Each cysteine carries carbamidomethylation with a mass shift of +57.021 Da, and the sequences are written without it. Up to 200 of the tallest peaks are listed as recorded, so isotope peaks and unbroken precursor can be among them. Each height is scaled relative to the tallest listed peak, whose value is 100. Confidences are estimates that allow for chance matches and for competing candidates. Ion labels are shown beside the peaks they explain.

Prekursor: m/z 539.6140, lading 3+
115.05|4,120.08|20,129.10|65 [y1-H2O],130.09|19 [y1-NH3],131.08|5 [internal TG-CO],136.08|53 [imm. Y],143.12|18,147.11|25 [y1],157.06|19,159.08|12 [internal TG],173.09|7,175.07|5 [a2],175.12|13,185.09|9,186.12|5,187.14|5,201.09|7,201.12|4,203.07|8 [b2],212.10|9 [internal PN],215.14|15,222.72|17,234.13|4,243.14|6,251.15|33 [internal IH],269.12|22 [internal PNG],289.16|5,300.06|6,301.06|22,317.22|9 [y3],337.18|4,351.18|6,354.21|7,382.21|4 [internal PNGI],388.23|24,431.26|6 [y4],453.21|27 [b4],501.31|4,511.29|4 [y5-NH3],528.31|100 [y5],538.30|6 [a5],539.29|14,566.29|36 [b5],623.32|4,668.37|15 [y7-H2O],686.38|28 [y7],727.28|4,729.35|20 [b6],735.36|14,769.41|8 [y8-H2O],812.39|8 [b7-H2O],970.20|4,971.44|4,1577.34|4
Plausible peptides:
* SDIHLYTTGTPNGIK (confidence 0.99)
Chemical formula: C71H113N19O24
Matched intensity: 65%
Backbone bonds with an ion: 9 of 14
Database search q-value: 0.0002
Protein's organism: Verticillium dahliae
Measured neutral mass: 1615.820 Da
Stretches of unproven order: S1-D2, I3-H4, G9-T10, G13-I14

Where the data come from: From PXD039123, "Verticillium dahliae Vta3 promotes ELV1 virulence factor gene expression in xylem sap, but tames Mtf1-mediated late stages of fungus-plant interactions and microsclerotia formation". Organism of origin: Verticillium dahliae JR2. The study examines how the transcription factor Vta3 of the tomato wilt fungus Verticillium dahliae controls virulence genes and the regulator Mtf1. For proteomics, GFP-Trap pull-downs from the wild type, a free-GFP strain and a Vta3-GFP strain tested whether Mtf1 co-purifies with Vta3. Experimental condition: strain: JR2; material: mycelium; medium: potato dextrose medium; time: 5 days growth; extract: GFP-Trap pull-down eluate. The proteins had been digested by trypsin. Run on Q Exactive HF. Peaks come from MaxQuant's processed lists, in which most multiply charged fragments are given as 1+.